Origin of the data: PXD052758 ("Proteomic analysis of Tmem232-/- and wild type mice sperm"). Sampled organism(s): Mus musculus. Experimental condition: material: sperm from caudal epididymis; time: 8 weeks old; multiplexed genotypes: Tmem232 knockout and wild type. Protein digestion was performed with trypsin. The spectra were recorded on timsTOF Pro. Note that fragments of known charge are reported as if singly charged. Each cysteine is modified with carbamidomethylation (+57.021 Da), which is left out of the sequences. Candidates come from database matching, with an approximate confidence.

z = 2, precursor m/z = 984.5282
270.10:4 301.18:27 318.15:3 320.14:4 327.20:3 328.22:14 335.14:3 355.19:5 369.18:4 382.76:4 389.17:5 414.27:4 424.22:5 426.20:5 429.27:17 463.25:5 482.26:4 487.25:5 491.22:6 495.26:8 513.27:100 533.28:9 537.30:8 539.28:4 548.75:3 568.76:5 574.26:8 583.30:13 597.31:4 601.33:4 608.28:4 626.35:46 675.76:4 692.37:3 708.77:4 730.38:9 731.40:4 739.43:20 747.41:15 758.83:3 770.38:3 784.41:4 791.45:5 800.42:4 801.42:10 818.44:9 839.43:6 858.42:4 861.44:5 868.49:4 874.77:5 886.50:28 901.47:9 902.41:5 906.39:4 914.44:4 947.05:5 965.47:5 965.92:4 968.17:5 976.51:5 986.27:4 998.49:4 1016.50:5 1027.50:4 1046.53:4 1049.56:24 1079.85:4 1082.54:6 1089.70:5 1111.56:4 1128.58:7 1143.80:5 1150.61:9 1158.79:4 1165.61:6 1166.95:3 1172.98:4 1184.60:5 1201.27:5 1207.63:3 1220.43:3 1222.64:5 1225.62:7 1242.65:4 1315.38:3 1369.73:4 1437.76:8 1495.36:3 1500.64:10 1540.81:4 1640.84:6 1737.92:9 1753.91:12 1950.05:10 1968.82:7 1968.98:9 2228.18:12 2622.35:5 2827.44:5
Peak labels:
- y3+, 301.18
- y5+, 513.27
- y6+, 626.35
- y7+, 739.43
- y8+, 886.50
- y9+, 1049.56
- y10+, 1150.61
- y14++, 770.38
- y15+, 1640.84
- y16+, 1753.91
- b3+, 328.22
- b4+, 429.27
- b7+, 747.41
- b8+, 818.44
- b10+, 1082.54
- y5-H2O+, 495.26
- y8-H2O+, 868.49
- b6-NH3+, 583.30
- b7-NH3+, 730.38
- b8-H2O+, 800.42
- b8-NH3+, 801.42
- b9-H2O+, 901.47
- b13-H2O+, 1437.76
- int(YFII), 537.30
Sequence: TLLTGNFATYFIIPDPGK
P(correct): 99%
Mods: none
Chemical formula: C94H142N20O26
Theoretical neutral mass: 1967.0404 Da
Share of listed intensity explained: 52%
Backbone bonds with an ion: 11 of 17
Protein match: Alpha-1-antitrypsin 1-6 (Serpina1f, Q9DCQ7)
Location: 261-278
Measured neutral mass: 1967.042 Da